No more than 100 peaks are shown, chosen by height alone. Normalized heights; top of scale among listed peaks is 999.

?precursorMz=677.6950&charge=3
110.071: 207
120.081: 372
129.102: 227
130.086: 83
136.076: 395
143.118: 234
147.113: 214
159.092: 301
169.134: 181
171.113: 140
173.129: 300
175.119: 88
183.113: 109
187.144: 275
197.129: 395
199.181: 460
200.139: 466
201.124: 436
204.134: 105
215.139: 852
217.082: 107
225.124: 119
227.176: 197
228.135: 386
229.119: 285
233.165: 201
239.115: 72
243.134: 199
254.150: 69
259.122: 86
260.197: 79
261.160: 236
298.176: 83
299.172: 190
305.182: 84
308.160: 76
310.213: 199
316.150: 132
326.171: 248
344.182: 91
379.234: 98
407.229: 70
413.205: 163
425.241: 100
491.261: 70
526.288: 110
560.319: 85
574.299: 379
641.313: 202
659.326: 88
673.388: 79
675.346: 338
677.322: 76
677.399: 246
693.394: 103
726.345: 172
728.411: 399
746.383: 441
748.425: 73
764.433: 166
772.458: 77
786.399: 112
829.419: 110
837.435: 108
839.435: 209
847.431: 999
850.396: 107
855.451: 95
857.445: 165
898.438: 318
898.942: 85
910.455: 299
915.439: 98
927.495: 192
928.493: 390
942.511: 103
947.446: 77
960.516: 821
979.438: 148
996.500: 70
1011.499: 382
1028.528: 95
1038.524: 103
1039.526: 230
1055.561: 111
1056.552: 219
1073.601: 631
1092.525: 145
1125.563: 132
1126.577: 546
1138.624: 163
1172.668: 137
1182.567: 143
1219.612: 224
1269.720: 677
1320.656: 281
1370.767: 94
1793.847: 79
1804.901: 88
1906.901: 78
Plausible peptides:
* ILWGAGITYQAEPAHYLK (prob. 50%)
* ILWGAGLTYQAEPAHYLK (prob. 50%)
Mass alone cannot separate the I and L versions.
Peak identities (best match): 110.071 is Imm-H; 129.102 is y1-18; 130.086 is y1-17; 136.076 is Imm-Y; 147.113 is y1; 159.092 is Imm-W; 199.181 is a2; 227.176 is b2; 260.197 is y2; 299.172 is GAGI internal; 560.319 is y4; 728.411 is y6; 839.435 is y7-18; 857.445 is y7; 928.493 is y8; 1039.526 is y9-17; 1056.552 is y9; 1219.612 is y10; 1320.656 is y11; 1804.901 is y16

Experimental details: Proteolytic enzyme: trypsin. The instrument was Orbitrap Exploris 480.